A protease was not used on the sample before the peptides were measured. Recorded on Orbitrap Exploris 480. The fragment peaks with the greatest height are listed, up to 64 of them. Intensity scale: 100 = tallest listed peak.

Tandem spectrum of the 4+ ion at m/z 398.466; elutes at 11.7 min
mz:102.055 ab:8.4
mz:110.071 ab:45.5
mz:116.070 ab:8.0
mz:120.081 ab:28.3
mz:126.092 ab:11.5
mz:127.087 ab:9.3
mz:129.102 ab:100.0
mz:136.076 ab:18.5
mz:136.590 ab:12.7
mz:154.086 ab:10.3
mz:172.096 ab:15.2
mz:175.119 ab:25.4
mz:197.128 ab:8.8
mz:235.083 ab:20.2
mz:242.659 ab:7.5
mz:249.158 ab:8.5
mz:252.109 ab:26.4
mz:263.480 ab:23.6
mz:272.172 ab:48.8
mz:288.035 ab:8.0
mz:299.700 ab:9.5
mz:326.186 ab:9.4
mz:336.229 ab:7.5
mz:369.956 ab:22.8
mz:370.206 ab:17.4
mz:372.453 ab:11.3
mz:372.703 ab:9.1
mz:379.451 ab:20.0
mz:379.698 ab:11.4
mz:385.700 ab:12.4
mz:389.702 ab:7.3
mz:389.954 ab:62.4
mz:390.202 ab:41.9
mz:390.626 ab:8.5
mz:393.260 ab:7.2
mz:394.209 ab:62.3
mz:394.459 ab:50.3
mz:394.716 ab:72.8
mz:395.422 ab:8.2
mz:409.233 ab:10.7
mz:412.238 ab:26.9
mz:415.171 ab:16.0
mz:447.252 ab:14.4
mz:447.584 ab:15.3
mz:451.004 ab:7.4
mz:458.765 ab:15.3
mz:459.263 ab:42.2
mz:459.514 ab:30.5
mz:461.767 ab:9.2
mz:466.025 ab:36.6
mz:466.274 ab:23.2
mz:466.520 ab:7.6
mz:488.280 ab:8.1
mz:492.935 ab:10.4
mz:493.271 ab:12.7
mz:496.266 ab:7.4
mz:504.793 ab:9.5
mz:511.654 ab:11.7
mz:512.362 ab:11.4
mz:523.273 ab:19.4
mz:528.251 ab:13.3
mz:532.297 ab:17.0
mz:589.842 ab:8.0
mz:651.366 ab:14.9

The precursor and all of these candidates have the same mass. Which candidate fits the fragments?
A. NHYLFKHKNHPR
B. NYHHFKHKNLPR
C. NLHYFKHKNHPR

Option: A; peptide: NHYLFKHKNHPR.

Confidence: secure, 99%
Annotation: 394.716 (y6^2+), 394.209 (p-NH3^4+), 394.459 (p-NH3^4+ iso1), 272.172 (y2), 110.071 (immonium H), 120.081 (immonium F), 252.109 (b2), 175.119 (y1), 263.480 (y6^3+), 369.956 (y11^4+), 235.083 (b2-NH3), 523.273 (y4), 136.076 (immonium Y), 370.206 (y11^4+ iso1), 532.297 (y8^2+), 415.171 (b3), 458.765 (y7^2+), 447.584 (y10^3+ iso1), 651.366 (y5), 447.252 (y10^3+), 528.251 (b4), 136.590 (y2^2+), 493.271 (y11^3+ iso1), 409.233 (y3), 492.935 (y11^3+), 326.186 (y5^2+)